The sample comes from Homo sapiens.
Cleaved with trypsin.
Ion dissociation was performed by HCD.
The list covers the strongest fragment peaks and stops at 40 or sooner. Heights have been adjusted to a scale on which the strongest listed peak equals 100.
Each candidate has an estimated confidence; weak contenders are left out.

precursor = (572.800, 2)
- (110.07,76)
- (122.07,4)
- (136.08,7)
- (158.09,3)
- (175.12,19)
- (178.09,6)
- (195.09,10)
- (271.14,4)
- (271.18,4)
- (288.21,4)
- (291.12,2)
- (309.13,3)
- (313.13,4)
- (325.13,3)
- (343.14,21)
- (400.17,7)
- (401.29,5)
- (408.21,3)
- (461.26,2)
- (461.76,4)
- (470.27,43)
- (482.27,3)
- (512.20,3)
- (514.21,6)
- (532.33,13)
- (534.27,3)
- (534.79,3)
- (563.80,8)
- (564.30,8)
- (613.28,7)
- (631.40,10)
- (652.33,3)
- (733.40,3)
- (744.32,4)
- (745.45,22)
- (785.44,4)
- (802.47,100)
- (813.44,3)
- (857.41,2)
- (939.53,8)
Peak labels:
175.12: y1
288.21: y2
401.29: y3
532.33: y4
631.40: y5
745.45: y6
802.47: y7
939.53: y8
470.27: y8²⁺
343.14: b2
400.17: b3
514.21: b4
613.28: b5
744.32: b6
857.41: b7
158.09: y1-NH3
271.18: y2-NH3
785.44: y7-NH3
461.76: y8-NH3²⁺
325.13: b2-H2O
178.09: a1
563.80: precursor-H2O²⁺
195.09: internal HG
271.14: internal GNV
309.13: internal HGN
408.21: internal HGNV
110.07: immonium H
136.08: immonium Y
564.30: precursor-H2O²⁺ isotope
Call: [Acetyl]-YHGNVMLLR 90%
Modifications: acetylation on the N-terminus
Elemental formula: C51H81N15O13S
Theoretical neutral mass: 1143.5859 Da
Protein match: Fatty acid synthase (FASN, P49327)
Protein's organism: Homo sapiens
Precursor neutral mass: 1143.585 Da
Residues the ladder does not order: none